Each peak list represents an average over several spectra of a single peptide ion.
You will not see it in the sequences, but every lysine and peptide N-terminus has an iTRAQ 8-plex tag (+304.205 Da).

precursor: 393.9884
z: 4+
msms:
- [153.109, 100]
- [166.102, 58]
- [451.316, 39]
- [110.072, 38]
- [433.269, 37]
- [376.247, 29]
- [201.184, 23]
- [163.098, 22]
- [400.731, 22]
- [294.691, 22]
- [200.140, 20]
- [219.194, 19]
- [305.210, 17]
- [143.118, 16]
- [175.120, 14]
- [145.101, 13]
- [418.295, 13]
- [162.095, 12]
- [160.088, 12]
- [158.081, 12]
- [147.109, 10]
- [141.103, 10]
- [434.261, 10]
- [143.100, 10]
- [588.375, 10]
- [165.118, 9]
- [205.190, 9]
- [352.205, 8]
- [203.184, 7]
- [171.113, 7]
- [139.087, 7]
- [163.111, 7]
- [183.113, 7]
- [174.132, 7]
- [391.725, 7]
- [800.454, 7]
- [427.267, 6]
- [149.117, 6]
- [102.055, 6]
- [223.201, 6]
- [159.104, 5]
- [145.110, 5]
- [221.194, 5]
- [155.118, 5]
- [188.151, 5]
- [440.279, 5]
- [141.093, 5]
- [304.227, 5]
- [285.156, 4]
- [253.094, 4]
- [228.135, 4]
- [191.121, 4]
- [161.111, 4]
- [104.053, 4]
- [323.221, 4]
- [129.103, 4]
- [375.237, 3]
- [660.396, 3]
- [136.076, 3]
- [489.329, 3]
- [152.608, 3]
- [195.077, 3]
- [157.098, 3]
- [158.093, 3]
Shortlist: {"AGINIPDHK": "99%"}
Modified residues: only the fixed ones
Formula: C56[13C]14H117N19[15N]2O19
Calculated monoisotopic mass: 1571.9245 Da
Explained intensity: 31%
Cleavages seen: 7 of 8
Source protein: Small ribosomal subunit protein uS13 (rpsM, P0A7S9)
Residues: 5-13
Taxon: Escherichia coli
Fragment annotation:
ion	m/z
imm H	110.072
int GIN	285.156
y2 2+	294.691
whole tag	305.210
y3 2+	352.205
b1	376.247
y4-H2O 2+	391.725
y4 2+	400.731
b2	433.269
y1	451.316
y2	588.375
b4	660.396
y4	800.454

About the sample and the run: The sample was obtained from Escherichia coli. Peptides were fragmented with HCD.